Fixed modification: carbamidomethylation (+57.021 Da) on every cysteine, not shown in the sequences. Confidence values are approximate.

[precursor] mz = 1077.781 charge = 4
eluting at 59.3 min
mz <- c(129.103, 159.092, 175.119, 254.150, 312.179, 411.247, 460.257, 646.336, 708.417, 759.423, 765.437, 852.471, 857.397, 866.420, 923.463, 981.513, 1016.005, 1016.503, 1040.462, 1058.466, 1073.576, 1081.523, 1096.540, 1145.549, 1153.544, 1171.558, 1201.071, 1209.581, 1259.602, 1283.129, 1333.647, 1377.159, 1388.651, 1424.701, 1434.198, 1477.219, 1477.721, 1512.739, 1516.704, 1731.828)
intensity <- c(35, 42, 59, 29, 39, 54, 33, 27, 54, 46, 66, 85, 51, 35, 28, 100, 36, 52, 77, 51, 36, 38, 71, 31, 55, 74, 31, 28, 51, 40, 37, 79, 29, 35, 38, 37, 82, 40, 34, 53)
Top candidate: KYS[+79.9663]VWIGGSILASLSTFQQMWISKQEYDESGPSIVHR, 0.98
Modified residues: phosphorylation on S3
Molecular formula: C192H292N49O60PS
Theoretical neutral mass: 4307.0762 Da
Matched intensity: 93%
Backbone bonds with an ion: 24 of 36
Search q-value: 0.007
Interpreted peaks:
- 175.119: y(1)
- 312.179: y(2)
- 411.247: y(3)
- 708.417: y(6)
- 765.437: y(7)
- 852.471: y(8)
- 981.513: y(9)
- 1096.540: y(10)
- 1259.602: y(11)
- 1388.651: y(12)
- 1516.704: y(13)
- 1731.828: y(15)
- 866.420: y(15)++
- 1016.005: y(17)++
- 1081.523: y(18)++
- 1145.549: y(19)++
- 1209.581: y(20)++
- 1283.129: y(21)++
- 1333.647: y(22)++
- 1377.159: y(23)++
- 1477.219: y(25)++
- 1512.739: y(26)++
- 857.397: b(6)
- 1058.466: b(9)
- 1171.558: b(10)
- 1201.071: y(20)-NH3++
- 460.257: b(4)-H3PO4
- 646.336: b(5)-H3PO4
- 759.423: b(6)-H3PO4
- 1040.462: b(9)-H2O
- 1073.576: b(10)-H3PO4
- 1153.544: b(10)-H2O
- 1424.701: b(13)-H2O
- 159.092: immonium W
- 1016.503: y(17)++ iso1
- 1477.721: y(25)++ iso1

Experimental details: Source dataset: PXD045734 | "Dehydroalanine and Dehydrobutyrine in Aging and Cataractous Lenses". Organism(s): Homo sapiens. Sample details: material: lens fiber cells; extract: urea-soluble fraction. Protease used: trypsin. How were the spectra acquired? On Q Exactive, using HCD.